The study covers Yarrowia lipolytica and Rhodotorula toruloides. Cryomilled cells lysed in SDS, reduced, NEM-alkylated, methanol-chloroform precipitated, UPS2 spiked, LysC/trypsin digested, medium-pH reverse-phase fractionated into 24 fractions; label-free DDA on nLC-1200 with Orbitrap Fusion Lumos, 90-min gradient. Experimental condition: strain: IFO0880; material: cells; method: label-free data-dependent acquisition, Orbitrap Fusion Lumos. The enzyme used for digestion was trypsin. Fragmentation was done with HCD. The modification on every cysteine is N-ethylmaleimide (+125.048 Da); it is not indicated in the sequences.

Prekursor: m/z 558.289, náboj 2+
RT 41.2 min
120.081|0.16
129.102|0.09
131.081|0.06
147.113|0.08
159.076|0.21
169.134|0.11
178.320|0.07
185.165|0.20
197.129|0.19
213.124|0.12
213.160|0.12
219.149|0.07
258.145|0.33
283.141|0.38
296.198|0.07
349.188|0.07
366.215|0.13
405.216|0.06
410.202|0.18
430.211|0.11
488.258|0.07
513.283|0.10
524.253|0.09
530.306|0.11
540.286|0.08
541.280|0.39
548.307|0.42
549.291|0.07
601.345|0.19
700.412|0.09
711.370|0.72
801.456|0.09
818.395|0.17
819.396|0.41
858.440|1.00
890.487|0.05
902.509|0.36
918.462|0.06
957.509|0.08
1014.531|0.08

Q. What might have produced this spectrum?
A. TGVFYGGTSVK (firm, 99%)

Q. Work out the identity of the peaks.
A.
  858.440 y8
  711.370 y7
  548.307 y6
  258.145 b3
  159.076 b2
  120.081 immonium F
  129.102 y1-18
  957.509 y9
  147.113 y1
  1014.531 y10
  549.291 precursor-18^2+
  405.216 b4
  131.081 a2
Likely co-fragmented peptide: IVTTVLQQGR, charge 2, m/z 557.83; its peaks: b2 213.160, y4 488.258, y5 601.345, y6 700.412, y7 801.456, y8 902.509